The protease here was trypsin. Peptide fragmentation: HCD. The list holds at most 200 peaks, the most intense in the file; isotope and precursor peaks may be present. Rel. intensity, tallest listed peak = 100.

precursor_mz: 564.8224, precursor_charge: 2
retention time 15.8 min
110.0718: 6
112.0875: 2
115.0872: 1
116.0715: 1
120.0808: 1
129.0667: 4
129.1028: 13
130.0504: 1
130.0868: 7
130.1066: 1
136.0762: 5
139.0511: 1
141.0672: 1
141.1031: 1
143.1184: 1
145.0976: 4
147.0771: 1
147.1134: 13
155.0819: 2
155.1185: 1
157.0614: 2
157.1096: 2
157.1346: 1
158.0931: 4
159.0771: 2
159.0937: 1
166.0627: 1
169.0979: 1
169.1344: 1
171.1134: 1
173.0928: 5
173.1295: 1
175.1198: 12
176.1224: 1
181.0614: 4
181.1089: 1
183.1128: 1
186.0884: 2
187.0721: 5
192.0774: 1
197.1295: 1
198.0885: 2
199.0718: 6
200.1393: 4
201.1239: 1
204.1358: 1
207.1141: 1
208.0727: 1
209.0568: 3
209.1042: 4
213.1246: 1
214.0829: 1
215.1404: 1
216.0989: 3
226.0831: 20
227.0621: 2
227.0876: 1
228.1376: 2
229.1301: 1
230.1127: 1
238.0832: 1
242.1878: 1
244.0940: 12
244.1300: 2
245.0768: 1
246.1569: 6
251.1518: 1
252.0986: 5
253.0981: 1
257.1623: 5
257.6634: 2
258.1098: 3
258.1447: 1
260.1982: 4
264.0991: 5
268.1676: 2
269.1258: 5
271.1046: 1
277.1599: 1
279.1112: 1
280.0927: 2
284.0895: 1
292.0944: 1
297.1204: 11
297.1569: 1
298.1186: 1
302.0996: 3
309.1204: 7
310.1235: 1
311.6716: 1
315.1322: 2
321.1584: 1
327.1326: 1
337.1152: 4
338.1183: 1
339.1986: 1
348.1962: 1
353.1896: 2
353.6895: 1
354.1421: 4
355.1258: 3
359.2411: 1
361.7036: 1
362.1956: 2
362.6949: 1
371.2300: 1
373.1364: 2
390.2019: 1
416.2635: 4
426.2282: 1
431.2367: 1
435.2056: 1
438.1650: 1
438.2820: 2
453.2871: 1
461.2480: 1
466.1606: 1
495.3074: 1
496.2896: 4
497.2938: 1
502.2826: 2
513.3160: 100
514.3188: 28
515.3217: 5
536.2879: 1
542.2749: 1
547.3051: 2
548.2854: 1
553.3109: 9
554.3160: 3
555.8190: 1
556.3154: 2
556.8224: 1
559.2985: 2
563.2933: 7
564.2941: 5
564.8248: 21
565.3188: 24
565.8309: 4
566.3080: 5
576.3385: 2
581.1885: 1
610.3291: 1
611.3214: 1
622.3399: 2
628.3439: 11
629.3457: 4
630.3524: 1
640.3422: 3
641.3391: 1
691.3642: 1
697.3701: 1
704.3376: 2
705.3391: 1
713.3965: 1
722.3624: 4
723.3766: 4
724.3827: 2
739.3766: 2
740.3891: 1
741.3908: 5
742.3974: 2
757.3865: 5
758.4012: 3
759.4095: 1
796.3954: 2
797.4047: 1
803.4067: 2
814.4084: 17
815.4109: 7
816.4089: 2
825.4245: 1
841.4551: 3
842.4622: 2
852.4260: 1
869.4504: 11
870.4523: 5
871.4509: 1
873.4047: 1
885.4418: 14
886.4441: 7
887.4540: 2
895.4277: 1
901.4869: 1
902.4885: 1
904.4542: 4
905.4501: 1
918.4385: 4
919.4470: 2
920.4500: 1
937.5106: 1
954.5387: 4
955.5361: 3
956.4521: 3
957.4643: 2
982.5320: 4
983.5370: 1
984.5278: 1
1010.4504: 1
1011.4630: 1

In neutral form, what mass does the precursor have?
Computed: 1127.630 Da. Method: (m/z − 1.00728) × 2.

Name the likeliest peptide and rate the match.
RAPIDSTQLK (confidence 0.99)

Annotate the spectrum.
564.8248  parent²⁺
129.1028  y1-H2O
147.1134  y1
869.4504  b8
553.3109  b5
130.0868  y1-NH3
741.3908  b7
870.4523  b8+i
260.1982  y2
954.5387  a9
723.3766  b7-H2O
982.5320  b9
841.4551  a8
554.3160  b5+i
955.5361  a9+i
640.3422  b6
576.3385  y5
362.1956  b7-H2O²⁺
556.3154  parent-NH3²⁺
742.3974  b7+i
724.3827  b7-H2O+i
842.4622  a8+i
438.2820  b4
112.0875  immonium R-NH3
983.5370  b9+i
371.2300  y3-NH3
713.3965  a7
871.4509  b8+2i
242.1878  y2-H2O
311.6716  b6-H2O²⁺
362.6949  b7-H2O²⁺+i
691.3642  y6
536.2879  b5-NH3
555.8190  parent-H2O²⁺
277.1599  b5²⁺
852.4260  b8-NH3
426.2282  b8-H2O²⁺
556.8224  parent-NH3²⁺+i
130.1066  y1-H2O+i

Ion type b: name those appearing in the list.
b4, b5, b6, b7, b8 and b9.

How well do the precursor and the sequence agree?
Error +0.3 ppm vs. calculated m/z 564.8222.

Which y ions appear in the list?
y1, y2, y5 and y6.

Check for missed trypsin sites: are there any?
The count is 1, after R1.